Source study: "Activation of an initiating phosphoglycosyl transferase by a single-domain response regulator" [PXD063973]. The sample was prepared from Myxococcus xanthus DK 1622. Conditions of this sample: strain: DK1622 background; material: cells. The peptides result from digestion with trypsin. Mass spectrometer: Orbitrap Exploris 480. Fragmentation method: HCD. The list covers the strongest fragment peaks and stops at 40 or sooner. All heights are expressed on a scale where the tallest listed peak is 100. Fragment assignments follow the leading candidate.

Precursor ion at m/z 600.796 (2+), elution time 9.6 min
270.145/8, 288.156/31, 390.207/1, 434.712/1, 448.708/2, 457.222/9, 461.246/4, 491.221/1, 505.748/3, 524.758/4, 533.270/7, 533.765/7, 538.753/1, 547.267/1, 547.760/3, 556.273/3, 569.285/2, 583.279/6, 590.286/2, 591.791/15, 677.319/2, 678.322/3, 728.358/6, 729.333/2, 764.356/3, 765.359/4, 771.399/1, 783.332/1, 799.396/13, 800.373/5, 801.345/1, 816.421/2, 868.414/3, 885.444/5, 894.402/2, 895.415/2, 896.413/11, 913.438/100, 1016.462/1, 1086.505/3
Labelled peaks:
288.156: y3 +PTA
1016.462: y9
728.358: b6
799.396: b7 +A
913.438: b8 +N
457.222: b8(2+)
505.748: b9(2+) +P
556.273: b10(2+) +T
270.145: y3-H2O
896.413: b8-NH3
448.708: b8-NH3(2+)
547.267: b10-H2O(2+)
547.760: b10-NH3(2+)
771.399: a7
885.444: a8
591.791: precursor-H2O(2+)
First choice: IAEREEANPTA, 99%
Molecular formula: C49H81N15O20
Theoretical neutral mass: 1199.5782 Da
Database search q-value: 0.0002
Species: Myxococcus xanthus
Stretches of unproven order: I1-A2, E3-E6